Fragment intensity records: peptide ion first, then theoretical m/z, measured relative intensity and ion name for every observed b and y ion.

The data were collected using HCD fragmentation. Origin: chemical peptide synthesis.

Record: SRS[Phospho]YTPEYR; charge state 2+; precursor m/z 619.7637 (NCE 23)
<peaks>
175.119: 120 <y1>
244.140: 140 <b2>
338.182: 999 <y2>
411.139: 210 <b3>
564.278: 589 <y4>
574.202: 20 <b4>
665.325: 190 <y5>
675.250: 290 <b5>
828.389: 260 <y6>
901.345: 699 <b7>
995.387: 120 <y7>
1064.408: 100 <b8>
</peaks>

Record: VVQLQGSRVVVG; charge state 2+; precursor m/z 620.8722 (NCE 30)
<peaks>
175.108: 430 <y2>
199.144: 669 <b2>
274.176: 40 <y3>
327.203: 999 <b3>
434.754: 989 <b8^2>
440.287: 190 <b4>
457.775: 20 <y9^2>
484.288: 450 <b9^2>
521.804: 70 <y10^2>
529.346: 60 <y5>
533.822: 90 <b10^2>
568.345: 50 <b5>
571.338: 30 <y11^2>
616.378: 100 <y6>
625.367: 30 <b6>
673.399: 879 <y7>
801.458: 989 <y8>
868.500: 390 <b8>
914.542: 899 <y9>
967.568: 490 <b9>
1042.600: 450 <y10>
1066.637: 539 <b10>
1141.669: 30 <y11>
</peaks>

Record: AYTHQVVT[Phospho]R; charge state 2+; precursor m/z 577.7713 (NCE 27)
<peaks>
175.119: 420 <y1>
235.108: 689 <b2>
336.155: 320 <b3>
356.133: 140 <y2>
410.197: 420 <y6^2>
455.201: 300 <y3>
460.721: 849 <y7^2>
473.214: 729 <b4>
542.253: 180 <y8^2>
554.270: 220 <y4>
601.273: 949 <b5>
682.328: 160 <y5>
700.341: 599 <b6>
799.410: 999 <b7>
819.387: 290 <y6>
920.435: 290 <y7>
</peaks>

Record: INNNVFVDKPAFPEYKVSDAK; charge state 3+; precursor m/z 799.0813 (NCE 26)
<peaks>
147.113: 158 <y1>
218.150: 442 <y2>
228.134: 284 <b2>
342.177: 84 <b3>
420.209: 84 <y4>
456.220: 158 <b4>
518.769: 484 <y9^2>
519.277: 263 <y5>
555.289: 200 <b5>
592.303: 63 <y10^2>
647.372: 53 <y6>
676.348: 221 <y12^2>
702.357: 42 <b6>
728.883: 84 <b13^2>
740.396: 189 <y13^2>
793.404: 221 <b14^2>
797.909: 231 <y14^2>
810.436: 137 <y7>
847.443: 221 <y15^2>
916.452: 42 <b8>
920.978: 999 <y16^2>
939.478: 95 <y8>
970.512: 294 <y17^2>
1027.533: 189 <y18^2>
1036.531: 568 <y9>
1084.555: 305 <y19^2>
1089.547: 137 <b19^2>
1141.600: 189 <b10>
1183.599: 105 <y10>
1254.636: 42 <y11>
1351.689: 431 <y12>
1359.706: 53 <b12>
1479.784: 42 <y13>
</peaks>

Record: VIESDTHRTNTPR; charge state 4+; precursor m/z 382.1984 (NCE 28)
<peaks>
175.119: 14 <y1>
213.160: 71 <b2>
272.172: 43 <y2>
294.495: 71 <y7^3>
328.177: 185 <y8^3>
366.520: 43 <y9^3>
372.709: 157 <y6^2>
373.219: 71 <y3>
395.530: 114 <y10^3>
438.545: 128 <y11^3>
441.239: 271 <y7^2>
476.239: 128 <y12^3>
487.262: 29 <y4>
491.762: 314 <y8^2>
549.276: 243 <y9^2>
588.310: 43 <y5>
592.792: 999 <y10^2>
657.313: 657 <y11^2>
</peaks>

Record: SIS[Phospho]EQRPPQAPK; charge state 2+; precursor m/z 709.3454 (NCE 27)
<peaks>
147.113: 50 <y1>
201.123: 50 <b2>
244.166: 999 <y2>
315.203: 300 <y3>
461.267: 80 <y8^2>
525.788: 250 <y9^2>
609.287: 300 <y10^2>
637.367: 979 <y6>
781.324: 509 <b6>
793.468: 120 <y7>
921.526: 140 <y8>
1050.569: 100 <y9>
1103.488: 120 <b9>
1174.525: 360 <b10>
</peaks>

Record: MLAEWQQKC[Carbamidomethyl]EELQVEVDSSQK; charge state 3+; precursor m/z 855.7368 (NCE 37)
<peaks>
147.113: 210 <y1>
225.121: 110 <y4^2>
245.132: 999 <b2>
275.171: 130 <y2>
316.169: 390 <b3>
362.203: 410 <y3>
445.212: 180 <b4>
449.235: 809 <y4>
564.262: 579 <y5>
663.331: 460 <y6>
759.349: 70 <b6>
792.373: 739 <y7>
887.408: 100 <b7>
891.442: 579 <y8>
1001.474: 100 <b16^2>
1019.500: 170 <y9>
1132.584: 140 <y10>
1261.627: 80 <y11>
1390.670: 70 <y12>
1433.619: 100 <b11>
</peaks>

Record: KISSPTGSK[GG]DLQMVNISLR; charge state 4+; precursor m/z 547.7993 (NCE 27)
<peaks>
175.119: 70 <y1>
242.186: 20 <b2>
244.663: 10 <y4^2>
257.155: 10 <b5^2>
288.203: 30 <y2>
301.685: 20 <y5^2>
307.679: 20 <b6^2>
329.218: 50 <b3>
351.219: 20 <y6^2>
375.235: 310 <y3>
410.223: 30 <b11^3>
416.250: 140 <b4>
416.739: 10 <y7^2>
452.909: 20 <b12^3>
480.768: 20 <y8^2>
488.319: 210 <y4>
500.775: 10 <b9^2>
513.303: 10 <b5>
529.612: 20 <b14^3>
558.288: 80 <b10^2>
559.298: 130 <y14^3>
602.362: 999 <y5>
605.321: 20 <b16^3>
614.351: 100 <b6>
614.830: 110 <b11^2>
634.331: 20 <b17^3>
671.372: 70 <b7>
678.859: 430 <b12^2>
687.365: 30 <y18^3>
701.430: 240 <y6>
715.893: 30 <y11^2>
744.380: 310 <b13^2>
758.404: 40 <b8>
759.409: 40 <y12^2>
787.920: 30 <y13^2>
793.914: 30 <b14^2>
832.471: 170 <y7>
838.443: 20 <y14^2>
850.935: 40 <b15^2>
1115.569: 20 <b10>
</peaks>

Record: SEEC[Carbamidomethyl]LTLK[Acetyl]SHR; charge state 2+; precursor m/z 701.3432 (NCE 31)
<peaks>
175.119: 160 <y1>
217.082: 400 <b2>
312.178: 120 <y2>
346.124: 180 <b3>
392.227: 30 <y6^2>
399.210: 370 <y3>
448.769: 30 <y7^2>
506.155: 110 <b4>
528.785: 160 <y8^2>
569.315: 370 <y4>
593.306: 160 <y9^2>
619.239: 50 <b5>
657.827: 40 <y10^2>
682.399: 440 <y5>
720.287: 30 <b6>
783.447: 999 <y6>
896.531: 480 <y7>
1056.562: 390 <y8>
1185.604: 240 <y9>
</peaks>

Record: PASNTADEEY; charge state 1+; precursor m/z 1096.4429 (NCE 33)
<peaks>
169.097: 480 <b2>
256.129: 529 <b3>
370.172: 709 <b4>
471.220: 420 <b5>
542.257: 290 <b6>
657.284: 999 <b7>
786.326: 240 <b8>
915.369: 380 <b9>
</peaks>

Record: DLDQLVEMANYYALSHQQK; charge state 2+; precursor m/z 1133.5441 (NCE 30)
<peaks>
229.118: 539 <b2>
275.171: 50 <y2>
344.145: 370 <b3>
403.230: 130 <y3>
472.204: 939 <b4>
540.289: 500 <y4>
585.288: 999 <b5>
627.321: 719 <y5>
684.356: 300 <b6>
727.348: 30 <y12^2>
740.405: 360 <y6>
811.442: 480 <y7>
813.399: 270 <b7>
841.404: 40 <y14^2>
897.946: 40 <y15^2>
944.439: 140 <b8>
974.505: 390 <y8>
1015.477: 40 <b9>
1137.569: 250 <y9>
1251.612: 380 <y10>
1292.583: 50 <b11>
1322.649: 470 <y11>
1453.689: 350 <y12>
1455.646: 50 <b12>
1582.732: 549 <y13>
1681.800: 190 <y14>
</peaks>

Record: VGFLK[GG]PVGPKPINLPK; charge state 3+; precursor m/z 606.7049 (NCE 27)
<peaks>
147.113: 20 <y1>
157.097: 110 <b2>
244.166: 250 <y2>
304.166: 210 <b3>
341.218: 10 <y6^2>
357.250: 20 <y3>
417.250: 40 <b4>
453.792: 10 <y8^2>
471.293: 10 <y4>
482.303: 70 <y9^2>
531.837: 20 <y10^2>
580.364: 729 <y11^2>
659.388: 130 <b5>
681.429: 110 <y6>
701.432: 999 <y12^2>
731.432: 30 <b13^2>
756.440: 30 <b6>
757.974: 749 <y13^2>
787.974: 50 <b14^2>
831.509: 370 <y14^2>
855.509: 20 <b7>
860.019: 799 <y15^2>
906.577: 30 <y8>
963.599: 60 <y9>
1062.667: 20 <y10>
1159.720: 250 <y11>
</peaks>